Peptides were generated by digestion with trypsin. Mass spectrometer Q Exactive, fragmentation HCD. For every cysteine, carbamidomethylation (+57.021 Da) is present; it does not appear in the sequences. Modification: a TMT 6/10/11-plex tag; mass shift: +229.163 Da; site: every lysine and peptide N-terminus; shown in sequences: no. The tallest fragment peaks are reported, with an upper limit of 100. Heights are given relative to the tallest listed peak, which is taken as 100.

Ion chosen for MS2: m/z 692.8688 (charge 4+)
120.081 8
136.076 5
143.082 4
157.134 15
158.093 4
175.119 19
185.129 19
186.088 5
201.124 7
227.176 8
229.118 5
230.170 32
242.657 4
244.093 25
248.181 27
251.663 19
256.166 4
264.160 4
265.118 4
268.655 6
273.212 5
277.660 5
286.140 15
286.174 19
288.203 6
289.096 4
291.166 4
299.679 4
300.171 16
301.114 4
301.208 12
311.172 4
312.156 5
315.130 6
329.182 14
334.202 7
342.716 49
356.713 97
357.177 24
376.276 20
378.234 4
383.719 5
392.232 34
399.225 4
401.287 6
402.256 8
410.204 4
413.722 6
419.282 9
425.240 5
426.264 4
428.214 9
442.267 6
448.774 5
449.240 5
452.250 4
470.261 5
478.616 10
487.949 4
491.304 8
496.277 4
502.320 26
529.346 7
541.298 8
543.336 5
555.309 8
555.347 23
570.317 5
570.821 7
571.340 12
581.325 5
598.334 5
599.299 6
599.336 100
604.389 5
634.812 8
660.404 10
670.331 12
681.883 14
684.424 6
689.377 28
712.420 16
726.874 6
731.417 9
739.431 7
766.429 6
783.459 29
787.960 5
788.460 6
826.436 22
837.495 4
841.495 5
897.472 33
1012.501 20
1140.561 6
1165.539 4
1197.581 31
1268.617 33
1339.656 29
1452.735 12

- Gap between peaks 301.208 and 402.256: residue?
  The match is threonine (T): gap 101.048, residue mass 101.048.

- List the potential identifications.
  ATM(ox)NLALAGDILAAGQDAHCQLLR
Match confidence: good, 90%
Other candidates: none close

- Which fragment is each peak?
  175.12 -> y1, 288.20 -> y2, 401.29 -> y3, 529.35 -> y4, 689.38 -> y5, 826.44 -> y6, 413.72 -> y6++, 897.47 -> y7, 449.24 -> y7++, 1012.50 -> y8, 1140.56 -> y9, 1197.58 -> y10, 599.30 -> y10++, 1268.62 -> y11, 634.81 -> y11++, 1339.66 -> y12, 670.33 -> y12++, 1452.74 -> y13, 726.87 -> y13++, 301.21 -> b1, 402.26 -> b2, 158.09 -> y1-NH3, 599.34 -> b4-CH4SO, 712.42 -> b5-CH4SO, 783.46 -> b6-CH4SO, 273.21 -> a1, 244.09 -> int(AGD), 256.17 -> int(ALA), 286.14 -> int(GDI), 301.11 -> int(GQD), 315.13 -> int(QDA), 357.18 -> int(LAGD), 399.23 -> int(GDIL), 230.17 -> whole tag